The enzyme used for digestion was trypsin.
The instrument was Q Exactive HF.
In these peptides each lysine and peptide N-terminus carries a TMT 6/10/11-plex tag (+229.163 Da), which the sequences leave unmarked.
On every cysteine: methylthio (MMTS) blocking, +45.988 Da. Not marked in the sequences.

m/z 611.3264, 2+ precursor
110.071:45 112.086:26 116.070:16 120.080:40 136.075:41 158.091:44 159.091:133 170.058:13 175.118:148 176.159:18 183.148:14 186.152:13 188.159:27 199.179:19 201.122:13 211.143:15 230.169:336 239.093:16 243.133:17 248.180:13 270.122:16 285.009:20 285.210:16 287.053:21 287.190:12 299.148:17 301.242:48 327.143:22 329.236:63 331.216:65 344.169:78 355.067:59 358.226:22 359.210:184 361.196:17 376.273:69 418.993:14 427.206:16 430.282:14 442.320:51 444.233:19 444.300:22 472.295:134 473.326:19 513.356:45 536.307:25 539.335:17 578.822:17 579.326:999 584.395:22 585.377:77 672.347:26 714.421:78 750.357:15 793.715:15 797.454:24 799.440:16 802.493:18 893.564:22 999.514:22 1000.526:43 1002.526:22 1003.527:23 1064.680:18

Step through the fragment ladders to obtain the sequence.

Charge 2+ and m/z 611.3264 put the neutral mass of the precursor at 1220.638 Da.

Beginning at water plus a proton (19.018), read the y ions from the C-terminus:
y1 175.118: +156.100 = R
y2 361.196: +186.078 = W
y(n) 750.357: +389.161 = residues left unassigned
Final y -> MH+: 471.29 = perhaps E + L/I, after taking off the terminal +229.16 (order unknown)

b series (read from the N-terminus; start 1.007, a proton):
b1 359.210: +358.203 = E with the terminal +229.16
b2 472.295: +113.085 = L/I
b3 585.377: +113.082 = L/I
b4 714.421: +129.044 = E
From the final b ion to the whole peptide (MH+ minus water): 489.21 = residues left unassigned

Between the cleavages of b 714.421 and y 361.196, by the precursor mass: 147.04 = M(+15.99)

We match the spectrum to ELIEM[Oxidation]WR, calculated mass 1220.643 Da. The masses do not tell L from I, so that choice is not read from the ladders.

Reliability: high
Peak identities:
  579.326 prec-CH4SO++
  230.169 cleaved tag
  359.210 b1
  175.118 y1
  472.295 b2
  159.091 imm W
  344.169 y2-NH3
  714.421 b4
  585.377 b3
  331.216 a1
  158.091 y1-NH3
  112.086 imm R-NH3
  797.454 b5-CH4SO
  444.300 a2
  444.233 y3-CH4SO
  361.196 y2
  799.440 y6-CH4SO
  750.357 y5